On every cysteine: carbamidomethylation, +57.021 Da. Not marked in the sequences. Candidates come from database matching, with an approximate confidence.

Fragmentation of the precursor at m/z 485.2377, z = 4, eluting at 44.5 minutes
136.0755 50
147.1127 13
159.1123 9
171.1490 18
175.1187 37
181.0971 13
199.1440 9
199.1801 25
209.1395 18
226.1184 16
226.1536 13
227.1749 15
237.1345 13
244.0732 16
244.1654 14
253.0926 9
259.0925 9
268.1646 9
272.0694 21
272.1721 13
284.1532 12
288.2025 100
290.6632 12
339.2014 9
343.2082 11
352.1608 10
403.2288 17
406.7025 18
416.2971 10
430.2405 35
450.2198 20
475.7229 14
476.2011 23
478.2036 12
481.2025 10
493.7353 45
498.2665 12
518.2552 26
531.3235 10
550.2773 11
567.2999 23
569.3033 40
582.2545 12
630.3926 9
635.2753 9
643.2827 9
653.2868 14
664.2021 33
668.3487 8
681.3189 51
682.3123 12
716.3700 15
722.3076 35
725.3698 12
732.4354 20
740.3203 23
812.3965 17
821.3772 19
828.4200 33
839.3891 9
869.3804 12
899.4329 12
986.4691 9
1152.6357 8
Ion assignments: 175.12 (y1 +R), 272.17 (y2 +P), 343.21 (y3 +A), 430.24 (y4 +S), 567.30 (y5 +H), 284.15 (y5++), 668.35 (y6 +T), 725.37 (y7 +G), 812.40 (y8 +S), 406.70 (y8++), 899.43 (y9 +S), 450.22 (y9++), 986.47 (y10 +S), 493.74 (y10++), 550.28 (y11++ +L), 352.16 (b3 +VDH), 481.20 (b4 +E), 582.25 (b5 +T), 653.29 (b6 +A), 740.32 (b7 +S), 839.39 (b8 +V), 635.28 (b6-H2O), 722.31 (b7-H2O), 821.38 (b8-H2O)
Suggested sequence: VDHETASVLSSSGTHSAPR
Certainty: firm
Mods: none | Formula: C79H128N26O31 | Calculated monoisotopic mass: 1936.9239 Da | Explained intensity: 35% | Organism: Mus musculus | Precursor neutral mass: 1936.922 Da | Stretches of unproven order: V1-H3

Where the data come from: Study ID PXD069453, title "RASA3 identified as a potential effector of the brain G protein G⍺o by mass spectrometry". The analysed material came from Mus musculus. Sample conditions: material: whole brain lysate immunoprecipitate; treatment: control IgG IP; extract: gel plug in-gel tryptic digest. Cleavage enzyme: trypsin. The data come from Q Exactive Plus.